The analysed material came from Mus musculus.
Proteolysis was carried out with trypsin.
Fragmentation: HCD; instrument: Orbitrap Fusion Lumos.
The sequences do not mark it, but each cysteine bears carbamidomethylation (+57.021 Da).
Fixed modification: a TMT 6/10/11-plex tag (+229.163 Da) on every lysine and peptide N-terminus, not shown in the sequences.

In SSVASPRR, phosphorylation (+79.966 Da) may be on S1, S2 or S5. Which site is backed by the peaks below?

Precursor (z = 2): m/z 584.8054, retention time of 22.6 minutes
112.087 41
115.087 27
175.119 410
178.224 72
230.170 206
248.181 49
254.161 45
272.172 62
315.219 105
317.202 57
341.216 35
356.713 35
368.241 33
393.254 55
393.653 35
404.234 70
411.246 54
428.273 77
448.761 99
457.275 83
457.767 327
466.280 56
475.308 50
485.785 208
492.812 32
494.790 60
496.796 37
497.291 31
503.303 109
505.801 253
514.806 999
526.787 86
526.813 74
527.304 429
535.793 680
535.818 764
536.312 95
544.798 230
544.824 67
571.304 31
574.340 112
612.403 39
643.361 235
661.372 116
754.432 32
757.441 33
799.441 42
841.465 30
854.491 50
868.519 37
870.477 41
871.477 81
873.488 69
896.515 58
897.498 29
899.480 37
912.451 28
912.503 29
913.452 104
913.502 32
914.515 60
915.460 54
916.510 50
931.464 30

Site = S5; peptide = SSVAS[+79.9663]PRR. A modification at S5 accounts for b2+ at 404.234, b3+ at 503.303 and b4+ at 574.340, whereas one at S2 does not. A modification at S5 accounts for b2+ at 404.234, b3+ at 503.303 and b4+ at 574.340, whereas one at S1 does not.

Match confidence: 0.99
What each peak is:
y1+: 175.12
y3+: 428.27
b1+: 317.20
b2+: 404.23
b3+: 503.30
b4+: 574.34
y3-NH3+: 411.25
y4-H3PO4+: 497.29
y7-H3PO4+: 754.43
b5-H3PO4+: 643.36
b7-H3PO4+: 896.52
b7-H3PO4++: 448.76
a3+: 475.31
prec-H3PO4++: 535.82
immonium R-NH3: 112.09
tag ion: 230.17